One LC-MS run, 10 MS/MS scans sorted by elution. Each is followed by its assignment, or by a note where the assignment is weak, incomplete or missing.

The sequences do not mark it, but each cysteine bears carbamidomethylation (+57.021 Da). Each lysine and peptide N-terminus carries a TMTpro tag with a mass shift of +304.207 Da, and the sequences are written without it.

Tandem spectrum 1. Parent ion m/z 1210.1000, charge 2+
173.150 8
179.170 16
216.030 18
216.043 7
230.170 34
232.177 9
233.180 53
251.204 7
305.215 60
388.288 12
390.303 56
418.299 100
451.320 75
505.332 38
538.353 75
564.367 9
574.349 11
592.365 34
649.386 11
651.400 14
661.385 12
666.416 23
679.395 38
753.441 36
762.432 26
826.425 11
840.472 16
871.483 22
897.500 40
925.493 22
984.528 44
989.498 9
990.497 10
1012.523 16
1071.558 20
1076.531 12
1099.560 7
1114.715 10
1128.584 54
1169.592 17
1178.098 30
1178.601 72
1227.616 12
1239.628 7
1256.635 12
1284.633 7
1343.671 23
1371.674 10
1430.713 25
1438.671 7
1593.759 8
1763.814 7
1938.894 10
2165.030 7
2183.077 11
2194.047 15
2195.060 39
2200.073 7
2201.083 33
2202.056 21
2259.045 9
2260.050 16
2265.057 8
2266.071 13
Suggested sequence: LSSSM[+15.9949]YSSQGSSGSSQSK
Posterior probability: 0.99
Mods: oxidation on M5
Elemental formula: C86[13C]14H165N23[15N]4O39S
Precursor mass error: +1.0 ppm
Protein: Mediator of RNA polymerase II transcription subunit 1 (MED1, Q15648)
Species: Homo sapiens
Peak assignments: 305.22 tag ion, 390.30 a1, 418.30 b1, 451.32 y1, 505.33 b2, 538.35 y2, 564.37 a3, 574.35 b3-H2O, 592.37 b3, 649.39 y3-NH3, 651.40 a4, 661.39 b4-H2O, 666.42 y3, 679.40 b4, 753.44 y4, 762.43 b5-CH4SO, 826.43 b5, 840.47 y5, 897.50 y6, 925.49 b6-CH4SO, 984.53 y7, 989.50 b6, 990.50 b6 iso1, 1012.52 b7-CH4SO, 1071.56 y8, 1076.53 b7, 1099.56 b8-CH4SO, 1128.58 y9, 1178.10 parent-CH4SO++, 1178.60 parent-CH4SO++ iso1, 1227.62 b9-CH4SO, 1239.63 y10-NH3, 1256.64 y10, 1284.63 b10-CH4SO, 1343.67 y11, 1371.67 b11-CH4SO, 1430.71 y12, 1593.76 y13

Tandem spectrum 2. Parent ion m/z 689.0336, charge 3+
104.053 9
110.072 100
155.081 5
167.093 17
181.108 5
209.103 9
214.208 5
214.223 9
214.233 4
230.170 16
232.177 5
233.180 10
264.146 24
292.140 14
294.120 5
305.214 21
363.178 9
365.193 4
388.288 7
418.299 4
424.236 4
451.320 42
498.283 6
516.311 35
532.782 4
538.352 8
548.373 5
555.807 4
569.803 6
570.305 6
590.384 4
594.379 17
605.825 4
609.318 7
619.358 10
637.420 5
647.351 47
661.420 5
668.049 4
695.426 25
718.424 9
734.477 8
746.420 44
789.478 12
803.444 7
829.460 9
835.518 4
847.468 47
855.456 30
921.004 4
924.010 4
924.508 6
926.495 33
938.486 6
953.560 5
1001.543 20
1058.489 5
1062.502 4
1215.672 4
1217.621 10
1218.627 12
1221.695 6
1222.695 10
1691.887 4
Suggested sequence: unidentified
Seems to contain ions of: ITAAQHSVTGSAVSK, charge 3, m/z 689.07; its peaks: 451.32 y1, 538.35 y2, 590.38 b3, 637.42 y3, 661.42 b4, 789.48 b5, 953.56 y7

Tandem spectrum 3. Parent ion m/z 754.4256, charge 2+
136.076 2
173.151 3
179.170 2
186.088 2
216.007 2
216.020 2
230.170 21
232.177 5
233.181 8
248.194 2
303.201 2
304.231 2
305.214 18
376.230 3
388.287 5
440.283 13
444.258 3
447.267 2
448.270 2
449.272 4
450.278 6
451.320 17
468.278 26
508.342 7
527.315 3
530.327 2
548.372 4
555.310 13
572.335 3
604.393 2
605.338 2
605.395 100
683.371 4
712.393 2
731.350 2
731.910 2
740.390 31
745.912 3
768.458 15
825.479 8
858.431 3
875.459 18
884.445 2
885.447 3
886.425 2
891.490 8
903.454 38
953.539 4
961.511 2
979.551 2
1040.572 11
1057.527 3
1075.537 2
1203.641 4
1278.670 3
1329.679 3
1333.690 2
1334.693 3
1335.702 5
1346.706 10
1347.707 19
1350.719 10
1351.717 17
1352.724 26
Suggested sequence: YSQQM[+15.9949]VK
Posterior probability: 0.40
Peak assignments: 136.08 imm(Y), 305.21 tag ion, 440.28 a1, 451.32 y1, 468.28 b1, 527.32 a2, 555.31 b2, 683.37 b3, 745.91 parent-NH3++, 825.48 y4, 953.54 y5, 1040.57 y6, 1057.53 b6

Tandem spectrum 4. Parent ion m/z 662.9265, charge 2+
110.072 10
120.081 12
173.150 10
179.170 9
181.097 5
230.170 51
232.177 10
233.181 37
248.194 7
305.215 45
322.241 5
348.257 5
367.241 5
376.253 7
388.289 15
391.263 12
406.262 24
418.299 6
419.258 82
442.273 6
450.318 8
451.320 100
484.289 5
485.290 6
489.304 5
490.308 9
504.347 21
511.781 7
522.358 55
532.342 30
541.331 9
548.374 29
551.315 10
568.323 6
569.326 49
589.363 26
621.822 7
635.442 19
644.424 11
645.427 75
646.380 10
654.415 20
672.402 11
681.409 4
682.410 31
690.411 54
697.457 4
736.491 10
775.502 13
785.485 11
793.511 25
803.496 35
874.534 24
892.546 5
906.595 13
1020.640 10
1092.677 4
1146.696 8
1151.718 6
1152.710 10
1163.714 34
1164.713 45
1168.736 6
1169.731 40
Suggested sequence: NLGTIAK
Posterior probability: 0.90
Mods: only the fixed ones
Elemental formula: C47[13C]14H107N11[15N]4O16
Precursor mass error: +1.0 ppm
Peak assignments: 305.22 tag ion, 391.26 a1, 419.26 b1, 451.32 y1, 504.35 a2, 522.36 y2, 532.34 b2, 589.36 b3, 635.44 y3, 654.42 parent-NH3++, 672.40 b4-H2O, 690.41 b4, 736.49 y4, 775.50 y5-H2O, 785.49 b5-H2O, 793.51 y5, 803.50 b5, 874.53 b6, 906.60 y6

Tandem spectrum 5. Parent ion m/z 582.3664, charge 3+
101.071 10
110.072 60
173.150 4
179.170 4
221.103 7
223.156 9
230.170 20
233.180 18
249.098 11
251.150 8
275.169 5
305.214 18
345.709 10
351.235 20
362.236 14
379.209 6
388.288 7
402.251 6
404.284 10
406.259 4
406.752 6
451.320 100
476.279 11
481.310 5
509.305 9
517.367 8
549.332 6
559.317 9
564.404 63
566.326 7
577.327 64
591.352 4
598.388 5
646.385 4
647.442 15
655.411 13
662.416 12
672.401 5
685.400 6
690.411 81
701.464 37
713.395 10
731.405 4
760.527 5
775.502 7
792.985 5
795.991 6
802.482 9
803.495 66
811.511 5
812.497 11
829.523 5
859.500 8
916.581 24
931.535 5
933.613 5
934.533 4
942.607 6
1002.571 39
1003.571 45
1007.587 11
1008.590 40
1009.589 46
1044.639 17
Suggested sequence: GNTLLLQHLK
Posterior probability: 0.90
Mods: only the fixed ones
Elemental formula: C67[13C]14H139N17[15N]4O20
Precursor mass error: -4.7 ppm
Protein: Ubiquitin-conjugating enzyme E2 Q1 (UBE2Q1, Q7Z7E8)
Species: Homo sapiens
Peak assignments: 101.07 imm(Q), 110.07 imm(H), 223.16 int. HL-CO, 251.15 int. HL, 305.21 tag ion, 351.24 y3++, 362.24 b1, 379.21 int. LQH, 406.75 y4-NH3++, 451.32 y1, 476.28 b2, 549.33 a3, 559.32 b3-H2O, 564.40 y2, 577.33 b3, 591.35 b8++, 662.42 a4, 672.40 b4-H2O, 690.41 b4, 701.46 y3, 775.50 a5, 803.50 b5, 811.51 y4-H2O, 812.50 y4-NH3, 829.52 y4, 916.58 b6, 942.61 y5, 1044.64 b7

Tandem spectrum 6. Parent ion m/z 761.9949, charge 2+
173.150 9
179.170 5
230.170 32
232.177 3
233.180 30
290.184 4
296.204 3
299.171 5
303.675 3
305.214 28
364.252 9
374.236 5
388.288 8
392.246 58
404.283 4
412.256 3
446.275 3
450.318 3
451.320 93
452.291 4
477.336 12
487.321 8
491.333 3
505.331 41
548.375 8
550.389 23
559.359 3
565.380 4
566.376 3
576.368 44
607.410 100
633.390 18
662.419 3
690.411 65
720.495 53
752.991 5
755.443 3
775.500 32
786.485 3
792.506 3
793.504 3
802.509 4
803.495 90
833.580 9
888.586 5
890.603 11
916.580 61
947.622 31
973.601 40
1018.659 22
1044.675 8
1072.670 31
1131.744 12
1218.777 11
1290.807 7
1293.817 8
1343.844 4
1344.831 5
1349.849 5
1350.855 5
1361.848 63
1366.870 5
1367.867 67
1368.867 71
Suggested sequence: unknown

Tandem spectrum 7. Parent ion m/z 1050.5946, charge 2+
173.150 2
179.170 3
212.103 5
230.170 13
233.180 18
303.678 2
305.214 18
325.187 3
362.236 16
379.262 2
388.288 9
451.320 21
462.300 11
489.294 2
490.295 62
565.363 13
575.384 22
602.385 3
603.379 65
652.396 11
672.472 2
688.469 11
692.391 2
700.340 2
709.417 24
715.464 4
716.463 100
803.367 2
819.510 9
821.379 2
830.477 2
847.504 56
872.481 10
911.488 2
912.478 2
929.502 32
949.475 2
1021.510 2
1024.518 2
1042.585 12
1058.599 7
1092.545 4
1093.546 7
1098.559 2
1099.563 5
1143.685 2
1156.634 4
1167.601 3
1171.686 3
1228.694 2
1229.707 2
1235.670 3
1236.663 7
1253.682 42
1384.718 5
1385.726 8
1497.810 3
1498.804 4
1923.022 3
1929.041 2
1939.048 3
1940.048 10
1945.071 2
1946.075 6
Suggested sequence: GQILMPNIGYGSNK
Posterior probability: 0.99
Mods: only the fixed ones
Elemental formula: C81[13C]14H156N20[15N]4O26S
Precursor mass error: +2.5 ppm
Protein: Large ribosomal subunit protein eL32 (RPL32, P62910)
Species: Homo sapiens
Peak assignments: 212.10 int. PN, 305.21 tag ion, 325.19 int. PNI, 362.24 b1, 451.32 y1, 462.30 a2, 490.30 b2, 565.36 y2, 575.38 a3, 603.38 b3, 652.40 y3, 688.47 a4, 692.39 y4-NH3, 709.42 y4, 716.46 b4, 819.51 a5, 830.48 b5-NH3, 847.50 b5, 872.48 y5, 911.49 y6-H2O, 912.48 y6-NH3, 929.50 y6, 1042.59 y7, 1058.60 b7, 1143.69 a8, 1156.63 y8, 1171.69 b8, 1228.69 b9, 1229.71 b9 iso1, 1235.67 y9-H2O, 1236.66 y9-NH3, 1253.68 y9, 1384.72 y10, 1385.73 y10 iso1, 1497.81 y11, 1498.80 y11 iso1

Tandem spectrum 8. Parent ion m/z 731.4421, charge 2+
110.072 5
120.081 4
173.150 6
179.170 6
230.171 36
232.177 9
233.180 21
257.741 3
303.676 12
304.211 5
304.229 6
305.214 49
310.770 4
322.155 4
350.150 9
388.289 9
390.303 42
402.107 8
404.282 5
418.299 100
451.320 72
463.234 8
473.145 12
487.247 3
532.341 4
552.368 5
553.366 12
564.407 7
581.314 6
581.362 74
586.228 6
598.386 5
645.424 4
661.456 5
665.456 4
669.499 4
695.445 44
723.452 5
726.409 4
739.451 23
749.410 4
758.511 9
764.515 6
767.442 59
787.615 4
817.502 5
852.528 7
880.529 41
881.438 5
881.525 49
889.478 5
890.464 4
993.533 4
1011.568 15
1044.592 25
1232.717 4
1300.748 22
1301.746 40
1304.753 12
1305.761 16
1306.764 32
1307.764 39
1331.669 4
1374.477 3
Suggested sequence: no peptide assigned

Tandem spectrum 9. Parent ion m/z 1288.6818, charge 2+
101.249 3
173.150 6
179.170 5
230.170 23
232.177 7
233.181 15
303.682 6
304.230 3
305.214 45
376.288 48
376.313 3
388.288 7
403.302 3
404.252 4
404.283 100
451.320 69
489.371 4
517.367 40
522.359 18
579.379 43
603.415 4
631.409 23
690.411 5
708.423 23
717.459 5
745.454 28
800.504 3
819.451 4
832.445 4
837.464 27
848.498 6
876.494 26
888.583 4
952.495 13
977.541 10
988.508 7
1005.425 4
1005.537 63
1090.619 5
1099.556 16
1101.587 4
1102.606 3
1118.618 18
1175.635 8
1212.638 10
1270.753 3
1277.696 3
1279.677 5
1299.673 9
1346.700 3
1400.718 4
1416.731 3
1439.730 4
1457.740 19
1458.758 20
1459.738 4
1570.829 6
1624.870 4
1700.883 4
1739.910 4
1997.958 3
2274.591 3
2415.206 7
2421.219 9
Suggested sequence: no reliable match

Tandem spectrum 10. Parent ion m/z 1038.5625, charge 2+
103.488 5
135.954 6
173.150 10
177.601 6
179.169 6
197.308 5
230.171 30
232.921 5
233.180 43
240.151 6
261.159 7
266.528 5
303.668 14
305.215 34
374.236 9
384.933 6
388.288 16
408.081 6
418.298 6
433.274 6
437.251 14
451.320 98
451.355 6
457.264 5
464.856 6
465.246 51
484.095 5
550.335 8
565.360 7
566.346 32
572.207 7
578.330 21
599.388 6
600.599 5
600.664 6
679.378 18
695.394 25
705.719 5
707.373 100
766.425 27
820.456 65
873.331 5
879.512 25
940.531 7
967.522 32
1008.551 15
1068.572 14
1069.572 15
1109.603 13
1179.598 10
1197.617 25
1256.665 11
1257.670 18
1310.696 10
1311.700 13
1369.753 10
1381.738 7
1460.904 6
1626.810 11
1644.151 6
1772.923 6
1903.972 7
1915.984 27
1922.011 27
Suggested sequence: CLELFTELAEDK
Posterior probability: 0.99
Mods: only the fixed ones
Elemental formula: C80[13C]14H152N16[15N]4O29S
Precursor mass error: -0.1 ppm
Protein: Heat shock protein HSP 90-alpha (HSP90AA1, P07900)
Species: Homo sapiens
Peak assignments: 261.16 int. LF, 305.22 tag ion, 437.25 a1, 451.32 y1, 465.25 b1, 550.34 a2, 566.35 y2, 578.33 b2, 679.38 a3, 695.39 y3, 707.37 b3, 766.43 y4, 820.46 b4, 879.51 y5, 967.52 b5, 1008.55 y6, 1068.57 b6, 1069.57 b6 iso1, 1109.60 y7, 1179.60 b7-H2O, 1197.62 b7, 1256.67 y8, 1310.70 b8, 1311.70 b8 iso1, 1369.75 y9, 1381.74 b9

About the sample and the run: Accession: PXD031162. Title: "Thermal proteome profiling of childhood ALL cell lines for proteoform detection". The sample originates from Homo sapiens. Cells heated 3 min at 8 temperatures (41–63 °C), freeze-thaw lysis, soluble fraction digested with Lys-C/trypsin, TMTpro 16-plex labeled (two cell lines per set), HiRIEF fractionation (pI 3-10), nanoLC C18 on Q Exactive HF, DDA top5 HCD. Conditions of this sample: material: cells; health: childhood B cell precursor acute lymphoblastic leukemia; extract: soluble protein after heat treatment; fraction: 56. The proteins underwent trypsin digestion. Recorded with HCD fragmentation (instrument: Q Exactive HF).